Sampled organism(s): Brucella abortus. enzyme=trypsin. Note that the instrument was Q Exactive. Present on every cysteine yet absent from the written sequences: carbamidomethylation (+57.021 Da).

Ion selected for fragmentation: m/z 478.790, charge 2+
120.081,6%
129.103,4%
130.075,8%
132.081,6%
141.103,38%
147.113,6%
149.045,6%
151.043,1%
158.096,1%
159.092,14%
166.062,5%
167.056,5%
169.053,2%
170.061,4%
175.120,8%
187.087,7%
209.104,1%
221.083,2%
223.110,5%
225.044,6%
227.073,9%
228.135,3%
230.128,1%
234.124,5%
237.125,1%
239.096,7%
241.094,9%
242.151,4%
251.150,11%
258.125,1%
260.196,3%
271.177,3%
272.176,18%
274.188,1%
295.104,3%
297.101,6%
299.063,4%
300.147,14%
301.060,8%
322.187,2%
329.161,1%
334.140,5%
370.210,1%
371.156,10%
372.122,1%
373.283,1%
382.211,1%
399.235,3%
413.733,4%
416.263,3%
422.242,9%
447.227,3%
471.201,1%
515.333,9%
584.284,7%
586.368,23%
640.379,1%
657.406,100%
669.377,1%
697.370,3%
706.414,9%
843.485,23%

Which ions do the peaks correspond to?
m/z 159.092: imm W
m/z 175.120: y1
m/z 228.135: int(VQ)
m/z 230.128: int(WA-CO)
m/z 242.151: int(QL)
m/z 258.125: int(WA)
m/z 271.177: y2-NH3
m/z 272.176: a2
m/z 329.161: int(WAA)
m/z 370.210: int(AAVQ)
m/z 399.235: y3-NH3
m/z 413.733: y7-NH3^2
m/z 416.263: y3
m/z 422.242: y7^2
m/z 515.333: y4
m/z 586.368: y5
m/z 640.379: y6-NH3
m/z 657.406: y6
m/z 669.377: b6
m/z 843.485: y7

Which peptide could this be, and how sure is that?
1) IWAAVQLR, confident, 99%
Likely interfering peptide: LHAFDLLK, charge 2, m/z 478.78; its peaks: y1 147.113, b2 251.150, y2 260.196, b3 322.187, y3 373.283, b5 584.284, b6 697.370, y6 706.414